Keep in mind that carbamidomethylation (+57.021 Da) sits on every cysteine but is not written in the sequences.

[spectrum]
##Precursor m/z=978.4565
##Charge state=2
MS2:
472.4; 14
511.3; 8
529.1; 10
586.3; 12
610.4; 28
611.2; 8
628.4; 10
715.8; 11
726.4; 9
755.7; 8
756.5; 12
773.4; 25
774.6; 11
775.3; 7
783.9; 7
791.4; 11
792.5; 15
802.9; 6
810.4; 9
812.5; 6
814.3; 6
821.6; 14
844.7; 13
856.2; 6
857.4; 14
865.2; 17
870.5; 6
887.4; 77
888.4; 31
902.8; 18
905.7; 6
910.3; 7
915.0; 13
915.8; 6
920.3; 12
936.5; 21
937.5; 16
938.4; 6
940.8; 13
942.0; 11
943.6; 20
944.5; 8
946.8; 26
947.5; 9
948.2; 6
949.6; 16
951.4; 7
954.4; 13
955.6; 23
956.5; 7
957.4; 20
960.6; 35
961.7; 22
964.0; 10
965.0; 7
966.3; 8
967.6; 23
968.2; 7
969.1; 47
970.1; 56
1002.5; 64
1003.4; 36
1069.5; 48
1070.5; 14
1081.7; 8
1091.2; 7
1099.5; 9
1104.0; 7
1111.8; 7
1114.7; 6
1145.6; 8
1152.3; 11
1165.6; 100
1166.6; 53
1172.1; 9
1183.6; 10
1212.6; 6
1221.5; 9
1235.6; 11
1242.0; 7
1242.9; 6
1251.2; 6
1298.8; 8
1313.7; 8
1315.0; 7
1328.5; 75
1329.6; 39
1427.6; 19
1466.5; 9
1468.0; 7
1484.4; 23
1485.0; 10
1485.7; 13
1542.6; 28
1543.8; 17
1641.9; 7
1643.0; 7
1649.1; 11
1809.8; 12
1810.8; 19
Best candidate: NLSVDVYYDPM(ox)GNPLDK - 0.75; NLSVDVYYDP(ox)MGNPLDK - 0.25
The fragments leave the site open.
From protein: Protein-glutamine gamma-glutamyltransferase E (TGM3, Q08188)
Taxon: Homo sapiens
Explained peaks, assuming the first: 511.3 = b(5)-H2O; 586.3 = y(5); 610.4 = b(6)-H2O; 628.4 = b(6); 773.4 = b(7)-H2O or y(7)-NH3; 791.4 = b(7); 821.6 = y(14)²⁺; 870.5 = y(8)-NH3; 887.4 = y(8); 888.4 = y(8) iso1; 936.5 = b(8)-H2O; 937.5 = b(8)-H2O iso1; 954.4 = b(8); 969.1 = precursor-H2O²⁺; 1002.5 = y(9); 1003.4 = y(9) iso1; 1069.5 = b(9); 1070.5 = b(9) iso1; 1165.6 = y(10); 1313.7 = b(11); 1328.5 = y(11); 1329.6 = y(11) iso1; 1427.6 = y(12); 1466.5 = b(13)-H2O; 1542.6 = y(13); 1809.8 = b(16)

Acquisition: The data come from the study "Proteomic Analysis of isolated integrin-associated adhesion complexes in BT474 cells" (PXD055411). The origin of the sample is Homo sapiens. Recorded for this sample: strain: BT474; material: isolated integrin-associated adhesion complexes. Spectrometer: LTQ FT. The fragment scans are low resolution (about ±0.5 m/z).